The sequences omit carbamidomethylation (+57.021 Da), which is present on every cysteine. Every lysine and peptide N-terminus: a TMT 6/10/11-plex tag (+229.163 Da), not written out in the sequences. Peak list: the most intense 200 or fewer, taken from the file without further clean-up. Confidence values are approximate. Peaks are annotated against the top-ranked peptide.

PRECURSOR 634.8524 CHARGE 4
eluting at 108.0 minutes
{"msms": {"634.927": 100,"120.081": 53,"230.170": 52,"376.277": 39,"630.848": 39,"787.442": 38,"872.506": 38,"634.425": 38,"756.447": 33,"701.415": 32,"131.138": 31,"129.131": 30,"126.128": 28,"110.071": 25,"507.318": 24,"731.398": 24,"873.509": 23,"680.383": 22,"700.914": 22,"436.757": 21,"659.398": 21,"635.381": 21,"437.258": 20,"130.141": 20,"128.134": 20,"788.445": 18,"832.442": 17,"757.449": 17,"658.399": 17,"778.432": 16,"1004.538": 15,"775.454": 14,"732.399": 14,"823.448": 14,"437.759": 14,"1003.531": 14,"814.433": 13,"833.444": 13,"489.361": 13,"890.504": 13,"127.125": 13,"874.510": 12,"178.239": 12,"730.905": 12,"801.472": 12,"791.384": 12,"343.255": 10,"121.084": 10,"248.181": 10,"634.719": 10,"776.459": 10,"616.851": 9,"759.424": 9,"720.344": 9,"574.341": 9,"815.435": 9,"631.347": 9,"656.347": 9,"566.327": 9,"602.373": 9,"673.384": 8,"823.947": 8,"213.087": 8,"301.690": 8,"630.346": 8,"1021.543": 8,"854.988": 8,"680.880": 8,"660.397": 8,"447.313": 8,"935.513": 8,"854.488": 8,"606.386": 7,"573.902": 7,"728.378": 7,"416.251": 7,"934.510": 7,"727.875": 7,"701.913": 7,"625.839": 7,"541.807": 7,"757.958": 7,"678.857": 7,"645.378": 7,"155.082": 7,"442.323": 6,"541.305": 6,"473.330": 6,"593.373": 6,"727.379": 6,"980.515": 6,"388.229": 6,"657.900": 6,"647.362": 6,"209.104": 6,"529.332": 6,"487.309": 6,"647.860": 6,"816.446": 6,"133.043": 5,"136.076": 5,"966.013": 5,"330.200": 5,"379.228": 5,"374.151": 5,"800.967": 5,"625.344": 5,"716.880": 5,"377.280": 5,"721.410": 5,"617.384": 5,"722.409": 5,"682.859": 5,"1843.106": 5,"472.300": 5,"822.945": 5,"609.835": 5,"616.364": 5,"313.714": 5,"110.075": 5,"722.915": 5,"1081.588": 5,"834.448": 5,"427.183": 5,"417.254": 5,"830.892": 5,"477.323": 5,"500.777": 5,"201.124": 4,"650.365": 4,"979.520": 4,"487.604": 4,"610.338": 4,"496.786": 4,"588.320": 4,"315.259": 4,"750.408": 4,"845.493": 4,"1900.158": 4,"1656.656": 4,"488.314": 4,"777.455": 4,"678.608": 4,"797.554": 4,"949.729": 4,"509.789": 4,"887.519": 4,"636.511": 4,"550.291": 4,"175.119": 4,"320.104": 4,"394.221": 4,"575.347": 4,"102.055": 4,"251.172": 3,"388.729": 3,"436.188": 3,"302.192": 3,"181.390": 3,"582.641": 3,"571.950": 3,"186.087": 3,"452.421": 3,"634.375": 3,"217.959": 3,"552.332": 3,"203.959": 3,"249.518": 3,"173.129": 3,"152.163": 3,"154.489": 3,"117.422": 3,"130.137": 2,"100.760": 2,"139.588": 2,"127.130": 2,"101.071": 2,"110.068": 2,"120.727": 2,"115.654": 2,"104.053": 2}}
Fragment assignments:
376.277: y1+
507.318: y2+
606.386: y3+
721.410: y4+
778.432: y5+
509.789: b6++
566.327: b7++
630.848: b8++
680.383: b9++
730.905: b10++
823.448: b12++
966.013: b15++
822.945: y14-H2O++
500.777: b6-H2O++
750.408: b11-H2O++
630.346: precursor-H2O++++
588.320: int. DKD
101.071: Imm-Q
102.055: Imm-E
104.053: Imm-M
230.170: cleaved tag
126.128: reporter ion
127.125: reporter ion
127.130: reporter ion
128.134: reporter ion
129.131: reporter ion
130.137: reporter ion
130.141: reporter ion
131.138: reporter ion
377.280: y1+ isotope
631.347: b8++ isotope
680.880: b9++ isotope
823.947: b12++ isotope
Shortlist: {"GDKDGSLEVTGQLGDVMK": "99%"}
Calculated monoisotopic mass: 2535.3823 Da
Precursor mass error: -0.7 ppm
Bonds covered: 11 of 17
Protein match: Lon protease homolog, mitochondrial (LONP1, A0ABI7ZML1)
Residues: 795-812
Precursor neutral mass: 2535.380 Da
Stretches of unproven order: G1-S6, G11-Q12
Probable second peptide in the scan: LVSEEFSISEKAPGPEK [z=4] - b2+ 442.323, y3+ 602.373, b4+ 658.399, y4+ 659.398, y5+ 756.447, b5+ 787.442, b6+ 934.510, b7+ 1021.543

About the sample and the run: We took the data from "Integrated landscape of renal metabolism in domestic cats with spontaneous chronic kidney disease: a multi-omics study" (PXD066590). The sample originates from Felis catus. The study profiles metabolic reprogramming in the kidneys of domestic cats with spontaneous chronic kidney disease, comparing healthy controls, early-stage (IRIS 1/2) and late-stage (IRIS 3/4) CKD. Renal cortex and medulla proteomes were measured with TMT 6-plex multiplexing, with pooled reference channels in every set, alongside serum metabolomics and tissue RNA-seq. Recorded for this sample: material: kidney medulla. The peptides result from digestion with trypsin. Instrument of acquisition: Orbitrap Fusion Lumos.